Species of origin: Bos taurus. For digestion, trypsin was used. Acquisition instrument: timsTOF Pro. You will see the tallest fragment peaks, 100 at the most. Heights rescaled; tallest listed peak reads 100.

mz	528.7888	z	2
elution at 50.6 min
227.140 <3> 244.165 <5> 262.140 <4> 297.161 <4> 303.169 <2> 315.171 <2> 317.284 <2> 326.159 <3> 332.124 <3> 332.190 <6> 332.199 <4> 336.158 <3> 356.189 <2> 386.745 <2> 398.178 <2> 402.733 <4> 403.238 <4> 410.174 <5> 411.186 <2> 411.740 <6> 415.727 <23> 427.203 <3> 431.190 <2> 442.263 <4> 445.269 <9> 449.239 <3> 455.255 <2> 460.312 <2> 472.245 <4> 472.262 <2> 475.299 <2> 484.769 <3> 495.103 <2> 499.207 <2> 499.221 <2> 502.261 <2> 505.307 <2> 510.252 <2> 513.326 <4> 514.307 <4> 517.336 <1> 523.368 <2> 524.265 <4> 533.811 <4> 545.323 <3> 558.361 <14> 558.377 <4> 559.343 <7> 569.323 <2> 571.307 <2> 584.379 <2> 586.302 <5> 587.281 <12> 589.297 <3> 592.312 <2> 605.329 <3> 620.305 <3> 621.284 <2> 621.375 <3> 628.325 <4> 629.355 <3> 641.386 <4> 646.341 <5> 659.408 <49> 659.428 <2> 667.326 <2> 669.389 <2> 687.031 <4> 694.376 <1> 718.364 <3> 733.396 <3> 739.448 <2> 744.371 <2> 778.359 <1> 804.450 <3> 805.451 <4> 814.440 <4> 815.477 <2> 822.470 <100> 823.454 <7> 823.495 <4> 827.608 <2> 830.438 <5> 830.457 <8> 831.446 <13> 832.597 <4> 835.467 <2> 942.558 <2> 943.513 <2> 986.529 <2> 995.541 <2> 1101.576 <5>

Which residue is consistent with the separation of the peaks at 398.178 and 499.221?
The gap is 101.043, which matches threonine (T), residue mass 101.048.

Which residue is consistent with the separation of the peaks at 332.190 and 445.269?
The step is 113.079; leucine or isoleucine (L/I) has residue mass 113.084 and matches it.

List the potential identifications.
AYYTLINAK, 98%

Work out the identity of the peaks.
822.470	y7
659.408	y6
558.361	y5
445.269	y4
332.190	y3
411.740	y7++
402.733	y7-H2O++
641.386	y6-H2O
805.451	y7-NH3
442.263	internal-TLIN
804.450	y7-H2O
315.171	y3-NH3
398.178	b3
499.221	b4

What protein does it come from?
Complement C3 (C3, Q2UVX4), residues 531 to 539.

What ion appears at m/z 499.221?
m/z 499.221 is b4: the first 4 residues (AYYT), charge 1+.

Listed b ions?
b3 and b4.